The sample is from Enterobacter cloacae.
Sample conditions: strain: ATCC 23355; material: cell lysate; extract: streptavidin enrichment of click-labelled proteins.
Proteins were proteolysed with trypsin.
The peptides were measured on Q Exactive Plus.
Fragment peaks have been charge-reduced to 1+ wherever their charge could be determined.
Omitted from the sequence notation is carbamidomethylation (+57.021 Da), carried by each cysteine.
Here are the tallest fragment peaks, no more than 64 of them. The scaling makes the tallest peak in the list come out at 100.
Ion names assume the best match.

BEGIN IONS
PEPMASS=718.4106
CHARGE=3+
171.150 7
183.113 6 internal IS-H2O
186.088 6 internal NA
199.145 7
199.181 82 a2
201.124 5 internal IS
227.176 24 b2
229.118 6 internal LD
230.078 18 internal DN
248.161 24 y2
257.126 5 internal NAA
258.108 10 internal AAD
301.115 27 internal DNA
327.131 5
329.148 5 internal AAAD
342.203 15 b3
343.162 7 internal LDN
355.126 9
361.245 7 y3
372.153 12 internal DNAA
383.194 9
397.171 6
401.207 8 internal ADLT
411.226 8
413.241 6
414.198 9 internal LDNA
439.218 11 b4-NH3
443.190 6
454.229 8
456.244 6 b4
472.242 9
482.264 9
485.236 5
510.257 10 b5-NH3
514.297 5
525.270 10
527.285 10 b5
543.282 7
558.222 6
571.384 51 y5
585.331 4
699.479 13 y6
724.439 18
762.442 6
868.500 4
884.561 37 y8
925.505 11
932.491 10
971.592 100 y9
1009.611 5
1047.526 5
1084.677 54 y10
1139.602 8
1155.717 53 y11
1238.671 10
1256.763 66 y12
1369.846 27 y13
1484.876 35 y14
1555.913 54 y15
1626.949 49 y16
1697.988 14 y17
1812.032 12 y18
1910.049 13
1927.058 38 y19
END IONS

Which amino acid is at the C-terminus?
Lysine, written K.

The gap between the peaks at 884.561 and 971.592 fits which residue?
The spacing comes out at 87.031. That corresponds to serine (S), residue mass 87.032.

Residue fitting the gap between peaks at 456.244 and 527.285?
The peaks are 71.041 apart, matching alanine (A) with residue mass 71.037.

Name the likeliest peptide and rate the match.
LLDNAAADLTAISGQKPLITK
Confidence: 0.99
Runners-up: none

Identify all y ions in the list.
y2, y3, y5, y6, y8, y9, y10, y11, y12, y13, y14, y15, y16, y17, y18 and y19.